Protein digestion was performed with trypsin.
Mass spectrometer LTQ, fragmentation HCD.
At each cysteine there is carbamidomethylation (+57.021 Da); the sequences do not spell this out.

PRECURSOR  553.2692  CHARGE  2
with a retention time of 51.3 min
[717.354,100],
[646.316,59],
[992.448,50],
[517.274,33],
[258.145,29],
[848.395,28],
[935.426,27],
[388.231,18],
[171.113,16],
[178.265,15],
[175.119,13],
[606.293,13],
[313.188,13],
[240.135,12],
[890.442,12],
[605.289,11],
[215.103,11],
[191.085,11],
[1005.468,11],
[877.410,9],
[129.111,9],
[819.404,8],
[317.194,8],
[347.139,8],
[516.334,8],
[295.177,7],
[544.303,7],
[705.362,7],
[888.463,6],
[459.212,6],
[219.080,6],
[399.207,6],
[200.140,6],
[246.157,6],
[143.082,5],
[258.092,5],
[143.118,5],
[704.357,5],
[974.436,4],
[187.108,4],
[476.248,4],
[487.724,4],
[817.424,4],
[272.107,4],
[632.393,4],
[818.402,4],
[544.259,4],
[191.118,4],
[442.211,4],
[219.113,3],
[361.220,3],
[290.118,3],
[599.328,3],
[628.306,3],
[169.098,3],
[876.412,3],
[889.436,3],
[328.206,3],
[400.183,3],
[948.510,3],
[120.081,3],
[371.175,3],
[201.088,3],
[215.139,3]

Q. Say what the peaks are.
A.
- y1+ +R, 175.119
- y2+ +A, 246.157
- y3+ +A, 317.194
- y4+ +A, 388.231
- y5+ +E, 517.274
- y6+ +E, 646.316
- y7+ +A, 717.354
- y8+ +M, 848.395
- y9+ +S, 935.426
- y10+ +G, 992.448
- b2+ +LG, 171.113
- b3+ +S, 258.145
- y6-H2O+, 628.306
- y9-H2O++, 459.212
- y10-H2O+, 974.436
- y10-H2O++, 487.724
- b3-H2O+, 240.135
- b4-H2O+, 371.175
- b5-H2O+, 442.211
- a2+, 143.118
- precursor-H2O++, 544.259
- AA internal, 143.082
- SM-CO internal, 191.085
- AE internal, 201.088
- SM internal, 219.080
- SMA-H2O internal, 272.107
- SMA internal, 290.118
- GSMA internal, 347.139

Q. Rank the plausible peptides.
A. LGSMAEEAAAR - firm